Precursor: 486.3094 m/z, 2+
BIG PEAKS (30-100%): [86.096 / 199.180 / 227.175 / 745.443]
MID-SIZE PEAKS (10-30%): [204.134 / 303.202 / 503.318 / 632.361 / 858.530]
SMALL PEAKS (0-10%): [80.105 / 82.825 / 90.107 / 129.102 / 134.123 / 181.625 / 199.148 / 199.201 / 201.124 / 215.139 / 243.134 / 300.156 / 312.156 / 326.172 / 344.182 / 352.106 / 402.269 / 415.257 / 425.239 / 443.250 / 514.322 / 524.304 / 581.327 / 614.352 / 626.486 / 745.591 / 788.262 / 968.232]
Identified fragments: 204.134 is y2 +GK | 303.202 is y3 +V | 402.269 is y4 +V | 503.318 is y5 +T | 632.361 is y6 +E | 745.443 is y7 +L | 858.530 is y8 +L | 227.175 is b2 +IL | 129.102 is y1-H2O | 614.352 is y6-H2O | 199.180 is a2 | 201.124 is int(TV) | 215.139 is int(LE-CO) | 243.134 is int(LE) | 326.172 is int(LET-H2O) | 344.182 is int(LET) | 443.250 is int(LETV) | 86.096 is imm. L/I
Leading candidate: ILLETVVGK
Probability: 99%
Mods: none
Formula: C45H82N10O13
Monoisotopic mass: 970.6063 Da
Precursor error: -2.1 ppm
Explained intensity: 86%
Bond coverage: 7 of 8
Precursor neutral mass: 970.604 Da
Residues whose order the peaks leave open: G8-K9

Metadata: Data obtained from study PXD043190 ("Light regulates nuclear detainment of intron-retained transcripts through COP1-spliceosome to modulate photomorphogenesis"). The specimen is from Arabidopsis thaliana. The digest was prepared with trypsin. The measurements used Orbitrap Fusion as the mass spectrometer and HCD for fragmentation.